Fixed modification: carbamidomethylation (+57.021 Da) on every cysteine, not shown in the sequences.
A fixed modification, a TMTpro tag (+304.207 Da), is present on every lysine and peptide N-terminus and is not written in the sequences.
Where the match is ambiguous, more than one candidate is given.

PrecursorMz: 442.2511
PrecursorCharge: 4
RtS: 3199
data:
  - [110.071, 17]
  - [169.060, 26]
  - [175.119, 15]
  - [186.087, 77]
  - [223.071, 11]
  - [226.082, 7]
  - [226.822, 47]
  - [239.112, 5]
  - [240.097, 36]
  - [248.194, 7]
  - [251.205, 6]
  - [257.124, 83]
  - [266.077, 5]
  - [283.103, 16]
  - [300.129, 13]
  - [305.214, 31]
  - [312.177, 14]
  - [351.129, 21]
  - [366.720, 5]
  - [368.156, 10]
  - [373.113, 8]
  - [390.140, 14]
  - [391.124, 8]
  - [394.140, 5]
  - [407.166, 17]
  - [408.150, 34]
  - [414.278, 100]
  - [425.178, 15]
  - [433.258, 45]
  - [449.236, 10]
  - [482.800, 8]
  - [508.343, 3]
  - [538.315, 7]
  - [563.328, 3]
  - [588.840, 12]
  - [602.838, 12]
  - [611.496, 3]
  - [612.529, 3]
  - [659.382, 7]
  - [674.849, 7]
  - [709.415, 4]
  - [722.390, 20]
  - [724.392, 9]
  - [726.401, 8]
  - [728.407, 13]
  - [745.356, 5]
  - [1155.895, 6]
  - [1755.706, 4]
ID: LLRMEQELHHR (confidence 90%)
Elemental formula: C70[13C]7H129N23[15N]2O20S; Mass error: +0.6 ppm; Cleavages seen: 6 of 10; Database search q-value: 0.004
Fragment assignments: {"tag ion": 305.21, "imm(H)": 110.07, "y1": 175.12, "y2": 312.18, "b7^2": 602.84, "y3": 449.24, "b6^2": 538.32, "y10^2": 674.85, "b8^2": 659.38}

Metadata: The digesting enzyme was trypsin. Instrument of acquisition: Orbitrap Fusion Lumos.